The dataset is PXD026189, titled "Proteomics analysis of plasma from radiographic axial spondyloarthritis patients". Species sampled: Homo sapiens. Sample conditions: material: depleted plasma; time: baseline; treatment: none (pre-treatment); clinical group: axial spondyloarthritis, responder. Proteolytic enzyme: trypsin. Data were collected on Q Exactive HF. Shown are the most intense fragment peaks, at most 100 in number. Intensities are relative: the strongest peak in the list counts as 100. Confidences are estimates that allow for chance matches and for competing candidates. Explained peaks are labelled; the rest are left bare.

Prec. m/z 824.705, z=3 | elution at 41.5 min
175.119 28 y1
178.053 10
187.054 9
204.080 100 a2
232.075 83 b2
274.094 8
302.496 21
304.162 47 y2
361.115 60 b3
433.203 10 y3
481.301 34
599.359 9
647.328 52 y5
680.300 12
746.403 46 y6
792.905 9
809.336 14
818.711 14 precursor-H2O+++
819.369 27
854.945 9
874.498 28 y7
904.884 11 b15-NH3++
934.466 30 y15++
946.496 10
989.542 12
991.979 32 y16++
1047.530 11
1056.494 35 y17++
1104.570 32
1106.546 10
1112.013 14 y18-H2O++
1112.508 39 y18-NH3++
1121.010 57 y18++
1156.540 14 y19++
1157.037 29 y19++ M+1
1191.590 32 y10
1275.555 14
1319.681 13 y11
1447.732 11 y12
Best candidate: C(cam)AEEN(deam)C(cam)FIQKSDDKVTLEER
Est. probability: 0.90
Runners-up: C(cam)AEENC(cam)FIQ(deam)KSDDKVTLEER 0.05
These differ only in where the modification sits.
Formula: C101H162N28O40S2
Monoisotopic mass: 2471.0945 Da
Bonds covered: 14 of 19
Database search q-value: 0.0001
Order not fixed by the main ion series: C6-I8, S11-D13, T16-L17